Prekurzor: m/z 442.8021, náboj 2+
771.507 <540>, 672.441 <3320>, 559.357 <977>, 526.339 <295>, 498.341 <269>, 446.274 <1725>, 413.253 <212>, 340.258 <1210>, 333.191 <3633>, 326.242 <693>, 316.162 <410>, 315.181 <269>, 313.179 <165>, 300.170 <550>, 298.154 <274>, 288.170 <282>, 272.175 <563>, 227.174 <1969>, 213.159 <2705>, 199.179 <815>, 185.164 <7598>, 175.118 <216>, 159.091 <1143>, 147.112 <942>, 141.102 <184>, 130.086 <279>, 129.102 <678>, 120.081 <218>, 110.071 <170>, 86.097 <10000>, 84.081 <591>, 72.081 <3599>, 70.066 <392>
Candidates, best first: {"VLLLLWK": "50%", "VLILLWK": "50%"}
Labelled peaks (best match):
mz,ion
86.10,L/I immonium
185.16,a2
333.19,y2
72.08,V immonium
672.44,y5
213.16,b2
227.17,int(LL)
446.27,y3
340.26,int(LLL)
159.09,W immonium
559.36,y4
147.11,y1
199.18,int(LL-28)
326.24,b3
129.10,y1-18
84.08,K-17 immonium
272.18,int(LW-28)
300.17,int(LW)
316.16,y2-17
526.34,int(LLLW)
130.09,y1-17
315.18,y2-18
413.25,int(LLW)

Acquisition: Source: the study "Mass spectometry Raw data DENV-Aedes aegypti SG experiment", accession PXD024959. The study's record names Aedes aegypti and Dengue virus. Proteins were proteolysed with trypsin.